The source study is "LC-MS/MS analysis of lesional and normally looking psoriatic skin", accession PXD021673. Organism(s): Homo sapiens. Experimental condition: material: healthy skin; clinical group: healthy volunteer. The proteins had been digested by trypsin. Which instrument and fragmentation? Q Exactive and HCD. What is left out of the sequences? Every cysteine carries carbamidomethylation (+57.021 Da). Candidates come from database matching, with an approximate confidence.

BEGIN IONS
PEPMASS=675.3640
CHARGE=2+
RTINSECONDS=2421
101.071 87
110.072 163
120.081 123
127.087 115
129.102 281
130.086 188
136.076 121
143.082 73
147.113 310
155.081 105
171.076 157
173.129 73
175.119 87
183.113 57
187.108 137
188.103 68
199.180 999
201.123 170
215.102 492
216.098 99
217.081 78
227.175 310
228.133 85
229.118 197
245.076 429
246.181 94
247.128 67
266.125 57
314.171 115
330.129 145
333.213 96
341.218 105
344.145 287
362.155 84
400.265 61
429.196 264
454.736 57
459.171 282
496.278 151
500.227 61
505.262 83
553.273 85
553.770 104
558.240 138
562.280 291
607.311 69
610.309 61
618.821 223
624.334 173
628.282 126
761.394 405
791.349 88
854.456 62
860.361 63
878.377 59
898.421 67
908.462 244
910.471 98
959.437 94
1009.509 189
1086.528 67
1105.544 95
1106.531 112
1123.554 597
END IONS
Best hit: IINTFHQYSVK [confident]
Modified residues: none
Elemental formula: C63H96N16O17
Calculated monoisotopic mass: 1348.7139 Da
Share of listed intensity explained: 61%
Bonds covered: 10 of 10
From protein: Protein S100-A9 (S100A9, P06702)
Taxon: Homo sapiens
Neutral mass: 1348.713 Da
Peptide ends: one end was not made by the enzyme
Identified fragments: immonium Q at 101.071 | immonium H at 110.072 | immonium F at 120.081 | y_1-H2O at 129.102 | y_1-NH3 at 130.086 | immonium Y at 136.076 | y_1 at 147.113 | SV internal at 187.108 | NT-CO internal at 188.103 | a_2 at 199.180 | NT internal at 216.098 | b_2 at 227.175 | IN internal at 228.133 | y_2 at 246.181 | HQ internal at 266.125 | y_3 at 333.213 | b_3 at 341.218 | y_7²⁺ at 454.736 | y_4 at 496.278 | NTFH internal at 500.227 | y_8²⁺ at 505.262 | y_9-H2O²⁺ at 553.273 | y_9-NH3²⁺ at 553.770 | y_9²⁺ at 562.280 | y_5-NH3 at 607.311 | y_10-NH3²⁺ at 610.309 | y_10²⁺ at 618.821 | y_5 at 624.334 | y_6 at 761.394 | b_7 at 854.456 | y_7 at 908.462 | y_8 at 1009.509 | b_9-H2O at 1086.528 | y_9-H2O at 1105.544 | y_9-NH3 at 1106.531 | y_9 at 1123.554